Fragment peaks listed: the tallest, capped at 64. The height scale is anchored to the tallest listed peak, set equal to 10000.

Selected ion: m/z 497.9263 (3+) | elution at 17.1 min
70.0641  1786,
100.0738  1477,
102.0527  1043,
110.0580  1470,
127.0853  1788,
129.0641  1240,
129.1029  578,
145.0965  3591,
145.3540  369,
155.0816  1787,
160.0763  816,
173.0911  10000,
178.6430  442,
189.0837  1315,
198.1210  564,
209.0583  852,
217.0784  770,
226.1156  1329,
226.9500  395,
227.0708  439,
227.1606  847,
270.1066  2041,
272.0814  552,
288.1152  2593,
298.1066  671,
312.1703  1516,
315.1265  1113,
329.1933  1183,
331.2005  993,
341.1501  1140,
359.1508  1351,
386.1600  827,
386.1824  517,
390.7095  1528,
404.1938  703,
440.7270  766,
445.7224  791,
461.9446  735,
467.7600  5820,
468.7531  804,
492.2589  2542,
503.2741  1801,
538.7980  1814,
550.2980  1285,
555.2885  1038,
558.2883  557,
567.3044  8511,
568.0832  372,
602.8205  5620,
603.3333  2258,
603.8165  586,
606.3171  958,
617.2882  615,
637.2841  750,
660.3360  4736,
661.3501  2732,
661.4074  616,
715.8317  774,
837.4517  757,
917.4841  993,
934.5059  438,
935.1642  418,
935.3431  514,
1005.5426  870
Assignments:
329.1933  y_3 +PGR
555.2885  y_5 +PE
837.4517  y_8 +GPK
934.5059  y_9 +P
467.7600  y_9 2+
1005.5426  y_10 +A
503.2741  y_10 2+
538.7980  y_11 2+ +A
567.3044  y_12 2+ +G
602.8205  y_13 2+ +A
660.3360  y_14 2+ +D
173.0911  b_2 +AT
288.1152  b_3 +D
359.1508  b_4 +A
312.1703  y_3-NH3
917.4841  y_9-NH3
155.0816  b_2-H2O
270.1066  b_3-H2O
341.1501  b_4-H2O
637.2841  b_8-H2O
145.0965  a_2
129.0641  internal-AG
226.1156  internal-APG
315.1265  internal-DAGA
606.3171  internal-PGPKPE
70.0641  immonium P
Assignment: ATDAGAAPGPKPEPGR
Confidence: confident
Mods: none; Calculated mass: 1490.7478 Da; Matched intensity: 65%; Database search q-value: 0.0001; Taxon: Haloferax mediterranei; Neutral mass: 1490.757 Da; Stretches of unproven order: A1-T2, G9-K11, P12-E13, P14-R16

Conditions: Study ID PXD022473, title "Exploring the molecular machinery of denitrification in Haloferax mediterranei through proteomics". The sample derives from Haloferax mediterranei ATCC 33500. Conditions of this sample: strain: R-4 (ATCC 33500); material: membrane fraction (detergent micelles); genotype: wild type; treatment: anaerobic with 50 mM nitrate (denitrifying); time: 6 days anaerobic incubation; medium: 20% salt water with 0.5% yeast extract; extract: Triton X-100 solubilised membrane proteins; method: reversed-phase peptide LC, positive ESI QTOF, Auto MS/MS. The peptides come from proteins digested with trypsin. Fragmented using CID.